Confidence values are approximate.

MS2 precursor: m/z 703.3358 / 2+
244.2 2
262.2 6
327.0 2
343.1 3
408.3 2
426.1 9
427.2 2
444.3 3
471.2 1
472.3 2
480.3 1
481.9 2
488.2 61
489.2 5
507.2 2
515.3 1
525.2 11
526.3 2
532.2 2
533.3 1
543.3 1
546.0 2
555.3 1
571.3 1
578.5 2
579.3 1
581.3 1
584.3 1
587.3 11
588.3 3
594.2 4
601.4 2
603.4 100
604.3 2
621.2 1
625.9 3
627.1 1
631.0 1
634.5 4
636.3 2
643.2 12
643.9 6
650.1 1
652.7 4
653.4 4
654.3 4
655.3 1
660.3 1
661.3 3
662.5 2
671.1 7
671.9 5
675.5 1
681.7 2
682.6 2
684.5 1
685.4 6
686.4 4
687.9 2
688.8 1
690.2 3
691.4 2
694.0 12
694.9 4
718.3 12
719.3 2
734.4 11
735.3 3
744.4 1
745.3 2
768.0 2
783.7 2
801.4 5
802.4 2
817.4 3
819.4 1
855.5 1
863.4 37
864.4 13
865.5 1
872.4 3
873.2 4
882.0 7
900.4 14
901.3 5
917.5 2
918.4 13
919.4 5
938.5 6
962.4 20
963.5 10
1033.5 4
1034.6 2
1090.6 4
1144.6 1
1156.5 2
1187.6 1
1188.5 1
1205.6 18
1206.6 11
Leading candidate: TVN(+0.98)GAVEM(+15.99)VPESR
Chance of being right: 98%
Modifications: deamidation on N3 and oxidation on M8 | Formula: C57H96N16O23S | Theoretical neutral mass: 1404.6555 Da | Explained intensity: 67% | Bond coverage: 9 of 12 | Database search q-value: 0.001 | Protein match: DNA-directed RNA polymerase subunit beta (rpoB, Q18CF1) | Position in protein: 616-628 | Observed mass: 1404.657 Da | Order taken from the database: T1-V2, P10-E11, S12-R13
Peak labels: y2 at 262.2, b5-H2O at 426.1, b5 at 444.3, y8²⁺ at 481.9, y4 at 488.2, y4 M+1 at 489.2, b6-H2O at 525.2, y5 at 587.3, y5 M+1 at 588.3, y11²⁺ at 603.4, b7-H2O at 654.3, parent-H2O²⁺ at 694.0, y6 at 734.4, y6 M+1 at 735.3, b8-H2O at 801.4, y7 at 863.4, y7 M+1 at 864.4, b9-H2O at 900.4, b9 at 918.4, b9 M+1 at 919.4, y8 at 962.4, y8 M+1 at 963.5, y9 at 1033.5, y9 M+1 at 1034.6, y10 at 1090.6, y11 at 1205.6, y11 M+1 at 1206.6

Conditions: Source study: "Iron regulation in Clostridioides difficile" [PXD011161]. Material from Clostridioides difficile 050-P50-2011 was analysed. Recorded for this sample: material: cells (cytoplasmic proteome); genotype: wild type; treatment: low iron; dose: 0.2 µM iron; time: exponential growth phase; medium: Clostridium difficile minimal medium (CDMM). The enzyme used for digestion was trypsin. The peptide ions were fragmented by CID; the mass spectrometer was LTQ Orbitrap Elite. Low-resolution MS/MS; allow 0.5 m/z on fragment masses.